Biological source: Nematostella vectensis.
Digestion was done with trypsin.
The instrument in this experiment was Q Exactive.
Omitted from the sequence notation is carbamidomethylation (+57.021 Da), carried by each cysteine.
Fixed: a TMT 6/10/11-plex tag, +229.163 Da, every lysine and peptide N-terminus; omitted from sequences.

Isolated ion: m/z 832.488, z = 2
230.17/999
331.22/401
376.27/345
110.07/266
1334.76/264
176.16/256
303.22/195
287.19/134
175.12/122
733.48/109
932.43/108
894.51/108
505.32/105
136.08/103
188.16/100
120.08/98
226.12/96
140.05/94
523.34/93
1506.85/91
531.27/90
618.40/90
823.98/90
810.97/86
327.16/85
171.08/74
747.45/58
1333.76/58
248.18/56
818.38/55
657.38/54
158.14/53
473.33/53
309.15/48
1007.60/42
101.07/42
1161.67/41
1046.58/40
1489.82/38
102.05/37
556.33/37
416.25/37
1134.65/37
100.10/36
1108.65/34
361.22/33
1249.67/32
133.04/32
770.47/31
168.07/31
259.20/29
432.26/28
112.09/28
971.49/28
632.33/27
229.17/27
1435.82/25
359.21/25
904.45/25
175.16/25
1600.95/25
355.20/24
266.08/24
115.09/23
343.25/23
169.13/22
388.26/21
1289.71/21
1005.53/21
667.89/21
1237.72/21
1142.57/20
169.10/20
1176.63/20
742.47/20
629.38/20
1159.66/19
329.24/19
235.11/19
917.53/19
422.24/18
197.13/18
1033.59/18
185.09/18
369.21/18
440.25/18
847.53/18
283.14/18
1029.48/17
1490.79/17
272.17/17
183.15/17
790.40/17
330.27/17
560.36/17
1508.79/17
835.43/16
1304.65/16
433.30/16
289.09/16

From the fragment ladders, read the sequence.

The precursor's neutral mass is 1662.961 Da, given m/z 832.488 and charge 2+.

y-ion ladder, read starting at the C-terminus, from H2O plus a proton (19.018):
y1 376.27: +357.25 = K(+229.16)
y2 505.32: +129.05 = E
y3 618.40: +113.08 = L/I
y4 747.45: +129.05 = E
y5 894.51: +147.06 = F
y6 1007.60: +113.09 = L/I
y7 1108.65: +101.05 = T
y9 1333.76: +225.11 = possibly P + Q (order not shown)
The gap from the last y ion to the whole peptide (MH+) is 330.21, which corresponds to T with the terminal +229.16

Beginning at a proton (1.007), read the b ions from the N-terminus:
b1 331.22: +330.21 = T with the terminal +229.16
b3 556.33: +225.11 = possibly P + Q (order not shown)
b4 657.38: +101.05 = T
b5 770.47: +113.09 = L/I
b6 917.53: +147.06 = F
b7 1046.58: +129.05 = E
b8 1159.66: +113.08 = L/I
(MH+ - H2O) less the final b ion: 486.30 = possibly E + K(+229.16) (order not shown)

From these steps alone: T(225.11 Da)TLFELEK. I and L are not distinguished.

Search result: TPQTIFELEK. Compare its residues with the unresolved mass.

PQ accounts for the 225.11 gap (calc. 225.111).
Its calculated mass is 1662.960 Da, and the precursor gives 1662.961.

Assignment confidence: very high
Ion assignments: 101.07 -> immonium Q, 102.05 -> immonium E, 120.08 -> immonium F, 230.17 -> cleaved tag, 303.22 -> a1, 309.15 -> PQT-H2O internal, 327.16 -> PQT internal, 331.22 -> b1, 376.27 -> y1, 440.25 -> PQTI internal, 505.32 -> y2, 556.33 -> b3, 618.40 -> y3, 629.38 -> a4, 657.38 -> b4, 742.47 -> a5, 747.45 -> y4, 770.47 -> b5, 823.98 -> prec-NH3^2, 894.51 -> y5, 917.53 -> b6, 1007.60 -> y6, 1046.58 -> b7, 1108.65 -> y7, 1159.66 -> b8, 1333.76 -> y9